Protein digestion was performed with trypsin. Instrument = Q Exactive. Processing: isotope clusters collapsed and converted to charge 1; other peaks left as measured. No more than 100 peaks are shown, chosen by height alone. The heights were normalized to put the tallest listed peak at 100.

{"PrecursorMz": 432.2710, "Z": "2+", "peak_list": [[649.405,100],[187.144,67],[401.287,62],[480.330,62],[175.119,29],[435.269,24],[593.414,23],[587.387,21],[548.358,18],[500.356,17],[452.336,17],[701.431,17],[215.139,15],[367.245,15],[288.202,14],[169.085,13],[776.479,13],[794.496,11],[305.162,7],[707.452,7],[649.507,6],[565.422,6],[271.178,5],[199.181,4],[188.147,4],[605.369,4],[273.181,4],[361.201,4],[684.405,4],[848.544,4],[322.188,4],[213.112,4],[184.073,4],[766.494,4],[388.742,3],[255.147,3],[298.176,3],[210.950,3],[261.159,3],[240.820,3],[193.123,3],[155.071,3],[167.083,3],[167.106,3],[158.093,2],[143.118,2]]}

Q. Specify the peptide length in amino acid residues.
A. Residues: 7.

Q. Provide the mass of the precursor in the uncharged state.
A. Applying (m/z − 1.00728) × 2 yields 862.527 Da.

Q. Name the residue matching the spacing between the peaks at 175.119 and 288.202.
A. Here the gap is 113.083, a match for leucine or isoleucine (L/I) with its residue mass of 113.084.

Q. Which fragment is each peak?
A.
| m/z | ion |
|---|---|
| 175.119 | y1 +R |
| 288.202 | y2 +L |
| 401.287 | y3 +I |
| 548.358 | y4 +F |
| 649.405 | y5 +T |
| 215.139 | b2 +IT |
| 158.093 | y1-NH3 |
| 271.178 | y2-NH3 |
| 298.176 | b3-H2O |
| 187.144 | a2 |
| 261.159 | internal FI |
| 188.147 | a2 13C |

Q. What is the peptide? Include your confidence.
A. ITTFILR, probability 99%

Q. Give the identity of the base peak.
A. m/z 649.405 is y5: the last 5 residues (TFILR), charge 1+.